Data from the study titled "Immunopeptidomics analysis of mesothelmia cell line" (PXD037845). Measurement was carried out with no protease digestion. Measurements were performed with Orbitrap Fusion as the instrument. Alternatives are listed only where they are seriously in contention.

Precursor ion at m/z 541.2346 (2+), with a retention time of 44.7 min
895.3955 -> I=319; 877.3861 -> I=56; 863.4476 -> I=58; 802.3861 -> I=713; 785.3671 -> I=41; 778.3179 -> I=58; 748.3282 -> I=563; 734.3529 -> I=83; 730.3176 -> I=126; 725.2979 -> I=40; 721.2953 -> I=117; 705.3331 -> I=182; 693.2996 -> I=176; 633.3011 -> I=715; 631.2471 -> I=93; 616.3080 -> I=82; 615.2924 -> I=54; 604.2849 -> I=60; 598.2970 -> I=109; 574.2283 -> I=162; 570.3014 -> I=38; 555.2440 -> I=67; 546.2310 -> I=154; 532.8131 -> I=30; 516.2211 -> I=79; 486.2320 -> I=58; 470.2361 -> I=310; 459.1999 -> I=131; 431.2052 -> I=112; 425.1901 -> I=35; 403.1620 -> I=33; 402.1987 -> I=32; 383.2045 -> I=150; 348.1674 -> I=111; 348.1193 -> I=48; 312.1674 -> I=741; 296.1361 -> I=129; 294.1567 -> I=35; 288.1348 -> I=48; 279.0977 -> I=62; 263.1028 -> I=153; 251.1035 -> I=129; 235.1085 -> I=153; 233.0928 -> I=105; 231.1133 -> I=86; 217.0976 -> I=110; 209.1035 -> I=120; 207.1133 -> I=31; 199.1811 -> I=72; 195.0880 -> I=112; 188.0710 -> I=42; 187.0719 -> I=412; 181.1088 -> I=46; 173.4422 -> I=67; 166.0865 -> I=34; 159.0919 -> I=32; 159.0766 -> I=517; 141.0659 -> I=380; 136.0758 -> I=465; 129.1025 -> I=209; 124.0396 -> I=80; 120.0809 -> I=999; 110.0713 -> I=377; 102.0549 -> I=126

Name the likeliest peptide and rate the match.
GEFDYSAHGV
Conf.: 99%

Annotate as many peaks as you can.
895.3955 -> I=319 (y8); 877.3861 -> I=56 (y8-H2O); 863.4476 -> I=58 (unknown); 802.3861 -> I=713 (unknown); 785.3671 -> I=41 (unknown); 778.3179 -> I=58 (unknown); 748.3282 -> I=563 (y7); 734.3529 -> I=83 (unknown); 730.3176 -> I=126 (y7-H2O); 725.2979 -> I=40 (unknown); 721.2953 -> I=117 (unknown); 705.3331 -> I=182 (unknown); 693.2996 -> I=176 (unknown); 633.3011 -> I=715 (y6); 631.2471 -> I=93 (unknown); 616.3080 -> I=82 (unknown); 615.2924 -> I=54 (y6-H2O); 604.2849 -> I=60 (unknown); 598.2970 -> I=109 (unknown); 574.2283 -> I=162 (unknown); 570.3014 -> I=38 (unknown); 555.2440 -> I=67 (unknown); 546.2310 -> I=154 (unknown); 532.8131 -> I=30 (unknown); 516.2211 -> I=79 (unknown); 486.2320 -> I=58 (unknown); 470.2361 -> I=310 (y5); 459.1999 -> I=131 (internal-YSAH); 431.2052 -> I=112 (unknown); 425.1901 -> I=35 (unknown); 403.1620 -> I=33 (unknown); 402.1987 -> I=32 (unknown); 383.2045 -> I=150 (y4); 348.1674 -> I=111 (unknown); 348.1193 -> I=48 (unknown); 312.1674 -> I=741 (y3); 296.1361 -> I=129 (internal-SAH); 294.1567 -> I=35 (y3-H2O); 288.1348 -> I=48 (unknown); 279.0977 -> I=62 (internal-DY); 263.1028 -> I=153 (internal-FD); 251.1035 -> I=129 (internal-YS); 235.1085 -> I=153 (internal-FD-CO); 233.0928 -> I=105 (internal-YS-H2O); 231.1133 -> I=86 (unknown); 217.0976 -> I=110 (unknown); 209.1035 -> I=120 (internal-AH); 207.1133 -> I=31 (unknown); 199.1811 -> I=72 (unknown); 195.0880 -> I=112 (internal-HG); 188.0710 -> I=42 (unknown); 187.0719 -> I=412 (b2); 181.1088 -> I=46 (internal-AH-CO); 173.4422 -> I=67 (unknown); 166.0865 -> I=34 (unknown); 159.0919 -> I=32 (unknown); 159.0766 -> I=517 (a2); 141.0659 -> I=380 (unknown); 136.0758 -> I=465 (imm Y); 129.1025 -> I=209 (unknown); 124.0396 -> I=80 (unknown); 120.0809 -> I=999 (imm F); 110.0713 -> I=377 (imm H); 102.0549 -> I=126 (imm E)

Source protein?
Transmembrane protein 151A (TMEM151A, Q8N4L1), residues 191 to 200.

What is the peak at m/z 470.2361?
The signal at m/z 470.2361 corresponds to y5, namely the last 5 residues (SAHGV), charge 1+.

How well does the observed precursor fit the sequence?
Against the calculated m/z of 541.2329, the error is +3.1 ppm.